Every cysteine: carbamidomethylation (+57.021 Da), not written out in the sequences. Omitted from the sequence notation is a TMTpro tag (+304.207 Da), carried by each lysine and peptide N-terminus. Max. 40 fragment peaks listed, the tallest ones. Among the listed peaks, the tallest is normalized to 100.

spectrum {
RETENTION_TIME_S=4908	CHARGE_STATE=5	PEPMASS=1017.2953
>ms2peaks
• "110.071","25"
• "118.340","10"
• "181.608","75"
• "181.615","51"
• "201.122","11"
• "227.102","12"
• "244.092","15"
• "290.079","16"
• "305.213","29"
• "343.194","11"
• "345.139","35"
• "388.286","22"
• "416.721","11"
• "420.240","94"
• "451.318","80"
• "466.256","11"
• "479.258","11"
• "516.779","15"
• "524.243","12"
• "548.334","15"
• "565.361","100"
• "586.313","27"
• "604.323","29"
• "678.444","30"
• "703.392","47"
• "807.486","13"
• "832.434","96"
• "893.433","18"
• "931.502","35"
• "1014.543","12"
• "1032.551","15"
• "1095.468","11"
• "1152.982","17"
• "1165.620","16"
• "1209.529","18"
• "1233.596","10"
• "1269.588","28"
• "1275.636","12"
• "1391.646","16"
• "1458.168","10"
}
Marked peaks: 451.318 = y1 +K; 565.361 = y2 +N; 678.444 = y3 +L; 807.486 = y4 +E; 1165.620 = y7 +PTC; 420.240 = b1 +D; 604.323 = b3 +PS; 703.392 = b4 +V; 832.434 = b5 +E; 931.502 = b6 +V; 1032.551 = b7 +T; 1275.636 = b9 +QD; 548.334 = y2-NH3; 1014.543 = b7-H2O; 201.122 = internal VT; 227.102 = internal PE; 244.092 = internal QD; 290.079 = internal CE; 345.139 = internal TQD; 479.258 = internal HLID; 110.071 = Imm-H; 305.213 = cleaved tag
Proposed peptide: DPSVEVTQDLIDESEEERFEEMPETSHLIDLPTCELNK (90%)
PTMs: only the fixed ones
Elemental formula: C205[13C]14H347N49[15N]4O80S2
Calculated mass: 5081.4506 Da
Precursor error: -2.1 ppm
Cleavages seen: 12 of 37
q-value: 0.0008
From protein: Serine/threonine-protein phosphatase 4 regulatory subunit 3B (PPP4R3B, Q5MIZ7)
Position in protein: 104-141
Measured neutral mass: 5081.440 Da

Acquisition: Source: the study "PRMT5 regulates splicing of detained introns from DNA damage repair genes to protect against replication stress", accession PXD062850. The analysed material came from Homo sapiens. Sample details: material: Merkel cell carcinoma cells. Digested with trypsin. Instrument: Orbitrap Eclipse, HCD.